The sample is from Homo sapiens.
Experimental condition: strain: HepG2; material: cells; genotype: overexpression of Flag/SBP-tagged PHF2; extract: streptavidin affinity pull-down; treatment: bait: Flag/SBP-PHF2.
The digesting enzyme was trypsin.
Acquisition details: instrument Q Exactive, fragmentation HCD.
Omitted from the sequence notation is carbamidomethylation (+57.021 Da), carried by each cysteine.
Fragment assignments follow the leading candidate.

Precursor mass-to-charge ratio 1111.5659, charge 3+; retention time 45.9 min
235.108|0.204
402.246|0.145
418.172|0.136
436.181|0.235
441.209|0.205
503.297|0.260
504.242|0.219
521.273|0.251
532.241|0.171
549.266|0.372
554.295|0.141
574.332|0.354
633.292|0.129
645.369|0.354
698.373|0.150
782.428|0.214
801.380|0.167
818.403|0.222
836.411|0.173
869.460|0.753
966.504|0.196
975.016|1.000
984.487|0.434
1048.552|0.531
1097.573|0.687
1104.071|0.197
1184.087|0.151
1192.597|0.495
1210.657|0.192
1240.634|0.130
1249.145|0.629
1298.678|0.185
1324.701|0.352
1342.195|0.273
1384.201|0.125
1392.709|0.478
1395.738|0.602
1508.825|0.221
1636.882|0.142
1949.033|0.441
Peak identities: 975.016 is y18(2+), 869.460 is y8, 1097.573 is y10, 1249.145 is y22(2+), 1395.738 is y13, 1048.552 is y19(2+), 1192.597 is y21(2+), 1392.709 is y25(2+), 1949.033 is y18, 984.487 is y9, 549.266 is b5, 645.369 is y6, 574.332 is y5, 1324.701 is y12, 1342.195 is y24(2+), 503.297 is y4, 521.273 is a5, 436.181 is b4, 818.403 is b8-H2O, 1508.825 is y14, 782.428 is y7, 441.209 is int PSQQ, 235.108 is b2, 1104.071 is y20-NH3(2+), 966.504 is y18-NH3(2+), 1210.657 is y11, 1298.678 is y23(2+), 836.411 is b8, 532.241 is b5-NH3, 1184.087 is y21-NH3(2+), 698.373 is y13(2+), 402.246 is y3, 1636.882 is y15, 554.295 is int PSQQI, 418.172 is b4-H2O, 1240.634 is y22-NH3(2+), 633.292 is b6-NH3, 1384.201 is y25-NH3(2+)
Plausible peptides:
1) YASNITSVLCQFPSQQIANILDSHAATLNR (0.99)
Theoretical neutral mass: 3331.6619 Da | Explained intensity: 97% | Bonds covered: 22 of 29 | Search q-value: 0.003 | Observed mass: 3331.676 Da | Cleavage: one end was not made by the enzyme | Order not shown by the fragments: Y1-A2, S3-N4, C10-Q11, P13-Q15, L28-R30